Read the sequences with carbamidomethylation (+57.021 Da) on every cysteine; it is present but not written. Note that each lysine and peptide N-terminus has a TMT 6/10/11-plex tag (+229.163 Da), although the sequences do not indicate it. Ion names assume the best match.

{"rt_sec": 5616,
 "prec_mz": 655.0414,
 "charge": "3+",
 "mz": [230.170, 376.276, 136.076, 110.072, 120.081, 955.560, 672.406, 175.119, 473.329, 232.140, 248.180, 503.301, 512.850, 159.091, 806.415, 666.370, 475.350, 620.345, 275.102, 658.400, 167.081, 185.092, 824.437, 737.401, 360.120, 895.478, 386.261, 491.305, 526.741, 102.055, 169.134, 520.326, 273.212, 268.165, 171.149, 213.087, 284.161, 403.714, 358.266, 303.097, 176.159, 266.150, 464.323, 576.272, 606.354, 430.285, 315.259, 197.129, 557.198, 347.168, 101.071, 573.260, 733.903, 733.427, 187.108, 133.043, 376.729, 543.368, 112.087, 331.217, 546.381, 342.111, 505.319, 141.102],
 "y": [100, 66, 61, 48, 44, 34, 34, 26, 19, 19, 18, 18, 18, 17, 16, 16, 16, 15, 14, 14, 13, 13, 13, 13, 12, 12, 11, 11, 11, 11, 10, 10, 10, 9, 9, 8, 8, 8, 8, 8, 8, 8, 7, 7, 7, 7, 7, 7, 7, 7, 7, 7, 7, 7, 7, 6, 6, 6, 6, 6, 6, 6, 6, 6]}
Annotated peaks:
immonium R-NH3	112.087
immonium Y	136.076
y1	175.119
intact tag	230.170
int. PSV-H2O	266.150
int. PSV	284.161
b3	503.301
b4	666.370
y6	672.406
b5	737.401
b6-H2O	806.415
b6	824.437
b7	895.478
y9	955.560
Match: SSVYASALPSVPVTSLR (prob. 0.99)
Modifications: only the fixed ones
Calculated monoisotopic mass: 1962.0989 Da
Bond coverage: 8 of 16
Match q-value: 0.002
Observed mass: 1962.102 Da

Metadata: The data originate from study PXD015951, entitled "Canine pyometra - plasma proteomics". Species sampled: Canis lupus familiaris. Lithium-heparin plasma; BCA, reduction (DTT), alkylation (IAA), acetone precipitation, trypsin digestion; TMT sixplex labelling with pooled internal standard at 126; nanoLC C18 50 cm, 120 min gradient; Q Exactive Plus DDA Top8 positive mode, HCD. Digestion protease: trypsin. Which instrument? Q Exactive Plus.